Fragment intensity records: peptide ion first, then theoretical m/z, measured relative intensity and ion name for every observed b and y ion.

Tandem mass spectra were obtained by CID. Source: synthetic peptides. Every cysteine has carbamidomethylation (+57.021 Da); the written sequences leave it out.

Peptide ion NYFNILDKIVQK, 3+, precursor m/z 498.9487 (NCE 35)
147.113,0.7[y_1] 244.166,0.9[y_4(2+)] 275.171,0.8[y_2]
278.114,11.3[b_2] 308.213,1.9[y_5(2+)] 365.727,2.6[y_6(2+)]
374.240,4.8[y_3] 422.269,4.4[y_7(2+)] 425.182,2.2[b_3]
478.811,5.0[y_8(2+)] 535.832,16.0[y_9(2+)] 539.225,0.9[b_4]
609.366,100.0[y_10(2+)] 615.419,0.8[y_5] 652.309,1.0[b_5]
674.867,1.2[b_11(2+)] 690.898,24.2[y_11(2+)] 730.446,1.8[y_6]
765.393,0.3[b_6] 843.530,0.3[y_7] 880.420,0.2[b_7]
956.614,0.1[y_8] 1008.515,0.5[b_8] 1121.599,0.1[b_9]
1220.667,0.1[b_10]

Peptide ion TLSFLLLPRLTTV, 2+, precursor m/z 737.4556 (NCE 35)
215.139,1.8[b_2] 219.134,0.8[y_2] 302.171,2.1[b_3]
320.182,0.8[y_3] 400.255,0.2[y_7(2+)] 433.266,1.1[y_4]
449.239,3.6[b_4] 513.340,0.7[y_9(2+)] 521.326,1.1[b_9(2+)]
562.324,15.9[b_5] 577.868,0.8[b_10(2+)] 586.874,1.9[y_10(2+)]
589.367,2.8[y_5] 628.392,4.8[b_11(2+)] 630.390,4.9[y_11(2+)]
675.408,14.7[b_6] 678.916,10.9[b_12(2+)] 686.420,100.0[y_6]
788.492,15.0[b_7] 799.504,64.4[y_7] 885.544,1.5[b_8]
912.588,66.1[y_8] 1025.672,46.1[y_9] 1041.646,2.7[b_9]
1154.730,2.5[b_10] 1172.740,4.3[y_10] 1255.777,4.4[b_11]
1259.772,9.5[y_11] 1356.825,0.1[b_12]

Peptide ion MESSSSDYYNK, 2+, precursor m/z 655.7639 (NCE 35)
261.090,31.5[b_2] 261.156,31.5[y_2] 348.122,7.3[b_3]
351.658,0.1[y_5(2+)] 395.174,0.1[y_6(2+)] 424.219,8.7[y_3]
435.154,2.1[b_4] 482.206,0.1[y_8(2+)] 522.186,2.8[b_5]
525.722,2.7[y_9(2+)] 587.282,9.8[y_4] 590.244,2.2[y_10(2+)]
609.218,1.8[b_6] 702.309,8.3[y_5] 724.245,5.2[b_7]
789.341,17.8[y_6] 876.373,17.5[y_7] 887.309,5.0[b_8]
963.405,18.6[y_8] 1050.372,100.0[b_9] 1050.438,100.0[y_9]
1164.415,3.2[b_10] 1179.480,8.3[y_10]

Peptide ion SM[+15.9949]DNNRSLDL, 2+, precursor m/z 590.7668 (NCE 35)
235.075,3.9[b_2] 247.129,14.8[y_2] 302.177,0.1[y_5(2+)]
350.102,2.8[b_3] 359.198,0.4[y_6(2+)] 360.213,1.5[y_3]
367.648,1.2[b_6(2+)] 411.164,2.6[b_7(2+)] 416.220,0.2[y_7(2+)]
447.245,2.3[y_4] 464.145,1.9[b_4] 467.706,6.9[b_8(2+)]
525.219,100.0[b_9(2+)] 547.251,2.4[y_9(2+)] 578.188,1.4[b_5]
603.346,3.3[y_5] 717.389,4.5[y_6] 734.289,9.8[b_6]
821.321,5.2[b_7] 831.432,3.8[y_7] 934.405,29.6[b_8]
946.459,14.6[y_8] 1049.432,2.9[b_9] 1093.494,0.1[y_9]

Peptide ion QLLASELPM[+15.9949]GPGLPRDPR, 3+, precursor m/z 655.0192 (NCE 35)
194.103,0.2[y_3(2+)] 242.150,2.5[b_2] 272.154,59.8[y_4(2+)]
272.172,59.8[y_2] 355.234,3.1[b_3] 377.222,2.1[y_6(2+)]
387.199,0.8[y_3] 426.271,3.1[b_4] 454.259,2.9[y_8(2+)]
482.770,3.6[y_9(2+)] 513.303,2.4[b_5] 543.300,3.7[y_4]
556.287,2.9[y_10(2+)] 604.814,32.5[y_11(2+)] 640.353,16.8[y_5]
661.356,1.9[y_12(2+)] 725.877,14.0[y_13(2+)] 753.437,3.1[y_6]
755.430,7.3[b_7] 769.393,32.9[y_14(2+)] 788.929,4.1[b_15(2+)]
804.912,18.4[y_15(2+)] 810.458,3.0[y_7] 846.443,100.0[b_16(2+)]
852.483,7.4[b_8] 861.454,25.9[y_16(2+)] 894.969,3.1[b_17(2+)]
907.511,3.9[y_8] 917.996,3.2[y_17(2+)] 964.532,0.5[y_9]
999.518,0.5[b_9] 1056.539,0.3[b_10] 1111.568,1.2[y_10]
1153.592,0.5[b_11] 1208.620,0.3[y_11] 1210.614,0.5[b_12]
1323.698,1.1[b_13] 1450.747,1.2[y_13]

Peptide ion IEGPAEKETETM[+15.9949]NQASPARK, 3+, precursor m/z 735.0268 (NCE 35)
236.156,0.6[y_4(2+)] 243.134,8.1[b_2] 300.155,4.2[b_3]
303.214,2.6[y_2] 315.190,1.5[y_6(2+)] 363.195,1.2[b_7(2+)]
374.251,2.1[y_3] 379.219,3.2[y_7(2+)] 397.208,0.2[b_4]
436.241,7.5[y_8(2+)] 468.245,1.4[b_5] 471.304,25.7[y_4]
478.240,1.4[b_9(2+)] 509.759,2.5[y_9(2+)] 542.761,2.9[b_10(2+)]
558.336,38.3[y_5] 560.282,14.5[y_10(2+)] 597.288,5.1[b_6]
624.804,2.1[y_11(2+)] 629.373,59.9[y_6] 666.803,4.6[b_12(2+)]
675.328,6.4[y_12(2+)] 757.432,8.4[y_7] 787.854,13.2[b_14(2+)]
803.896,21.9[y_14(2+)] 823.372,5.3[b_15(2+)] 854.425,6.4[b_8]
866.888,2.2[b_16(2+)] 868.418,12.6[y_15(2+)] 871.474,16.9[y_8]
903.936,2.4[y_16(2+)] 915.415,1.7[b_17(2+)] 952.463,15.9[y_17(2+)]
955.473,3.5[b_9] 980.973,100.0[y_18(2+)] 1018.510,5.2[y_9]
1028.984,6.0[b_19(2+)] 1045.495,19.5[y_19(2+)] 1084.516,10.7[b_10]
1119.557,2.2[y_10] 1185.563,4.8[b_11] 1248.600,0.3[y_11]
1332.599,3.8[b_12] 1349.648,1.1[y_12] 1446.642,0.3[b_13]
1478.690,0.6[y_13]

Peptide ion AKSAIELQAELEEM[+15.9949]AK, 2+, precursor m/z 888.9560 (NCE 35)
287.171,2.1[b_3] 358.208,5.2[b_4] 365.185,10.2[y_3]
421.243,0.7[b_8(2+)] 456.761,0.9[b_9(2+)] 471.293,21.5[b_5]
494.228,20.1[y_4] 521.282,2.4[b_10(2+)] 577.824,1.2[b_11(2+)]
589.292,1.1[y_10(2+)] 600.335,19.0[b_6] 623.271,30.5[y_5]
642.346,5.3[b_12(2+)] 653.813,2.6[y_11(2+)] 706.867,2.9[b_13(2+)]
710.355,2.4[y_12(2+)] 713.419,44.9[b_7] 736.355,40.0[y_6]
780.385,4.9[b_14(2+)] 789.390,8.3[y_14(2+)] 815.903,8.1[b_15(2+)]
841.478,46.1[b_8] 853.438,13.1[y_15(2+)] 865.397,48.9[y_7]
912.515,26.9[b_9] 936.434,91.0[y_8] 1041.557,33.0[b_10]
1064.493,68.8[y_9] 1154.642,32.5[b_11] 1177.577,91.0[y_10]
1283.684,36.4[b_12] 1306.620,100.0[y_11] 1412.727,15.5[b_13]
1419.704,29.2[y_12] 1490.741,15.4[y_13] 1559.762,11.6[b_14]
1577.773,36.0[y_14] 1630.799,5.1[b_15]

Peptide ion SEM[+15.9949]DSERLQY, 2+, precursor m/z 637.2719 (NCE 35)
182.081,1.3[y_1] 217.082,2.3[b_2] 310.140,6.5[y_2]
364.117,1.7[b_3] 398.203,1.3[y_6(2+)] 423.224,4.3[y_3]
426.164,1.1[b_7(2+)] 455.717,0.6[y_7(2+)] 479.144,4.2[b_4]
482.706,7.9[b_8(2+)] 529.235,24.2[y_8(2+)] 546.735,100.0[b_9(2+)]
566.176,2.2[b_5] 579.325,6.9[y_4] 593.756,1.2[y_9(2+)]
695.219,2.1[b_6] 708.367,3.3[y_5] 795.400,4.6[y_6]
851.320,9.4[b_7] 910.427,6.7[y_7] 964.404,18.0[b_8]
1057.462,4.3[y_8] 1092.463,5.9[b_9] 1186.505,0.1[y_9]

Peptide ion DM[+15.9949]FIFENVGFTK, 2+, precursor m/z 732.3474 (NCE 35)
248.160,4.3[y_2] 263.070,13.5[b_2] 333.184,0.2[y_6(2+)]
395.229,8.2[y_3] 410.138,35.9[b_3] 452.250,16.8[y_4]
471.240,0.8[y_8(2+)] 523.222,24.7[b_4] 551.319,6.0[y_5]
601.316,4.3[y_10(2+)] 665.362,17.7[y_6] 670.291,12.3[b_5]
674.834,4.2[y_11(2+)] 794.404,26.2[y_7] 799.333,7.3[b_6]
913.376,3.2[b_7] 941.473,100.0[y_8] 1012.444,10.4[b_8]
1054.557,24.0[y_9] 1069.466,5.6[b_9] 1201.625,26.9[y_10]
1216.534,5.9[b_10] 1317.582,3.2[b_11] 1348.661,0.1[y_11]

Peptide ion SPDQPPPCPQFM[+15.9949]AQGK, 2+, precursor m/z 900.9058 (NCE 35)
300.119,4.3[b_3] 332.193,1.1[y_3] 403.230,1.6[y_4]
428.178,15.2[b_4] 461.726,0.5[y_8(2+)] 525.230,5.5[b_5]
550.265,4.0[y_5] 590.268,4.3[y_10(2+)] 622.283,3.9[b_6]
638.794,8.6[y_11(2+)] 687.321,100.0[y_12(2+)] 697.334,3.9[y_6]
719.336,2.4[b_7] 751.350,6.6[y_13(2+)] 825.392,9.4[y_7]
857.390,3.4[y_15(2+)] 879.367,12.6[b_8] 922.445,14.1[y_8]
976.419,0.6[b_9] 1082.476,2.5[y_9] 1104.478,4.5[b_10]
1179.529,8.6[y_10] 1251.546,1.8[b_11] 1276.581,29.2[y_11]
1373.634,62.7[y_12] 1398.582,1.3[b_12] 1469.619,1.2[b_13]
1501.693,0.7[y_13] 1597.677,2.9[b_14] 1616.720,0.5[y_14]
1654.699,1.0[b_15]

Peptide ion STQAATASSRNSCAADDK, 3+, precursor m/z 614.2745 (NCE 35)
189.087,5.4[b_2] 260.124,0.4[y_5(2+)] 262.140,13.8[y_2]
317.146,3.0[b_3] 377.167,2.7[y_3] 383.655,1.6[y_7(2+)]
388.183,15.6[b_4] 448.204,5.9[y_4] 459.220,11.1[b_5]
518.727,4.5[y_9(2+)] 519.241,6.5[y_5] 538.260,2.0[b_11(2+)]
560.267,6.9[b_6] 562.243,8.5[y_10(2+)] 581.776,9.2[b_12(2+)]
605.759,25.8[y_11(2+)] 631.305,4.9[b_7] 641.278,14.6[y_12(2+)]
661.791,3.2[b_13(2+)] 679.272,7.6[y_6] 691.802,49.0[y_13(2+)]
697.310,1.8[b_14(2+)] 718.337,12.2[b_8] 727.320,58.4[y_14(2+)]
732.828,4.5[b_15(2+)] 762.839,87.3[y_15(2+)] 766.304,5.0[y_7]
805.369,1.7[b_9] 826.868,100.0[y_16(2+)] 847.855,2.9[b_17(2+)]
880.346,4.7[y_8] 961.470,0.6[b_10] 1075.513,0.5[b_11]
1123.480,0.4[y_10] 1162.545,0.4[b_12] 1210.512,0.2[y_11]

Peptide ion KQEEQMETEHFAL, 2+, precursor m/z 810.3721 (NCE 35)
257.161,1.4[b_2] 350.207,2.2[y_3] 359.182,0.4[y_6(2+)]
386.203,1.3[b_3] 452.197,0.6[b_7(2+)] 487.266,8.0[y_4]
489.223,0.3[y_8(2+)] 502.721,0.3[b_8(2+)] 515.246,3.7[b_4]
553.253,0.8[y_9(2+)] 567.243,0.8[b_9(2+)] 616.309,5.0[y_5]
635.772,55.4[b_10(2+)] 643.305,2.7[b_5] 682.295,1.0[y_11(2+)]
709.306,73.5[b_11(2+)] 717.357,10.1[y_6] 744.825,100.0[b_12(2+)]
746.325,8.6[y_12(2+)] 774.345,6.6[b_6] 846.399,6.4[y_7]
903.388,10.7[b_7] 977.440,8.5[y_8] 1004.435,4.8[b_8]
1105.498,4.4[y_9] 1133.478,21.1[b_9] 1234.541,4.7[y_10]
1270.537,9.5[b_10] 1363.583,5.8[y_11] 1417.605,0.1[b_11]
1491.642,2.9[y_12]